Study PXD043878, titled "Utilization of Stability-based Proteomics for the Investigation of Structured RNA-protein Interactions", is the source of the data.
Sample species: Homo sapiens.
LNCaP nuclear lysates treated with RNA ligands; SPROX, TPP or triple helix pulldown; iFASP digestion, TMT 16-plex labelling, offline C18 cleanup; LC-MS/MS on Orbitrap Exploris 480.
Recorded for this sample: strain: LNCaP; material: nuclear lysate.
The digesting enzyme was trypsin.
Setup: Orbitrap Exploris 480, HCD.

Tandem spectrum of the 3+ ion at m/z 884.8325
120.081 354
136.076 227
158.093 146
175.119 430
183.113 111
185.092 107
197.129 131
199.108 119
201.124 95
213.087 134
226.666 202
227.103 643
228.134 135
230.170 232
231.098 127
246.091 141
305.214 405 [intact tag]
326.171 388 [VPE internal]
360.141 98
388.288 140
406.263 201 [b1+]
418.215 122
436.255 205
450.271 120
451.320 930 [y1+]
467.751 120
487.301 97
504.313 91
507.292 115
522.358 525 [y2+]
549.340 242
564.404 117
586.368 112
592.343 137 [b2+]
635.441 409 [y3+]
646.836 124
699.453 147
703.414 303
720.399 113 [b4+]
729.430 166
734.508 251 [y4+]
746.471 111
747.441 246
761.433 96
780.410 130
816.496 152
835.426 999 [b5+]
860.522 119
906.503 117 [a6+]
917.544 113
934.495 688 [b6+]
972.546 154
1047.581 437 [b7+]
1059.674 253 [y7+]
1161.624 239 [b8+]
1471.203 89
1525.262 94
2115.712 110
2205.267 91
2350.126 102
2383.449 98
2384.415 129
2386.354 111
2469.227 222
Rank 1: [TMTpro]-TWGADVINMTTVPEVVLAK[TMTpro] (99%)
PTMs: a TMTpro tag on the N-terminus and a TMTpro tag on K19 | Calculated monoisotopic mass: 2651.4854 Da | Precursor mass error: -3.6 ppm | Explained intensity: 44% | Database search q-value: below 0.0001 | Protein: S-methyl-5'-thioadenosine phosphorylase (MTAP, Q13126) | Location: 188-206 | Taxon: Homo sapiens | Measured neutral mass: 2651.476 Da | Order not fixed by the main ion series: G3-A4, M9-V12, P13-V15